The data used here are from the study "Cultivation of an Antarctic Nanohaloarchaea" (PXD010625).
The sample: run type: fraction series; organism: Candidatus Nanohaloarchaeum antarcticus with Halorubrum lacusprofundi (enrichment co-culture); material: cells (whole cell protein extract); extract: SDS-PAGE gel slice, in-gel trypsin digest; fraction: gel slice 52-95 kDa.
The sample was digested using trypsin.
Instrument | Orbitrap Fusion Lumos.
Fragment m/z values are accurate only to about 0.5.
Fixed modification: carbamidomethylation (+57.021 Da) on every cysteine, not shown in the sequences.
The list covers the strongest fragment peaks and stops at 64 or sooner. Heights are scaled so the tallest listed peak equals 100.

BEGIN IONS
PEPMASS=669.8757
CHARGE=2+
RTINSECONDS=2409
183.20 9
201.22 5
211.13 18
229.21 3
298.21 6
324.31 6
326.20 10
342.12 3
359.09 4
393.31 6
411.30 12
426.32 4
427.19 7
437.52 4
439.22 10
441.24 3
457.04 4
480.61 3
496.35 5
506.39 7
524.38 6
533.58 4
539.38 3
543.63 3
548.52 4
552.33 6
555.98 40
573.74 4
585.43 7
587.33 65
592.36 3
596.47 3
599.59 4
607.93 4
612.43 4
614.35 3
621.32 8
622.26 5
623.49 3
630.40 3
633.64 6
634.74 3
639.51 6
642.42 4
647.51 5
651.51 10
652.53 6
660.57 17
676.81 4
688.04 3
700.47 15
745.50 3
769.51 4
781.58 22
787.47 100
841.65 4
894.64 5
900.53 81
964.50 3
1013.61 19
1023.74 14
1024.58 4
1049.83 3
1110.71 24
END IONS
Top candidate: DLPLISLPMSPR
Reliability: 99%
Alternative assignments: n/a
Modifications: none
Theoretical neutral mass: 1337.7377 Da
Explained intensity: 66%
Cleavages seen: 8 of 11
Specificity: one end was not made by the enzyme
Peak annotations:
787.47: y7
900.53: y8
587.33: y5
555.98: y10^2+
1110.71: y10
1013.61: y9
211.13: b2-H2O
700.47: y6
411.30: a4
439.22: b4
326.20: b3
621.32: b6-H2O
639.51: b6
524.38: a5
552.33: b5
298.21: a3
201.22: a2
612.43: y11^2+
359.09: y3
769.51: y7-H2O
229.21: b2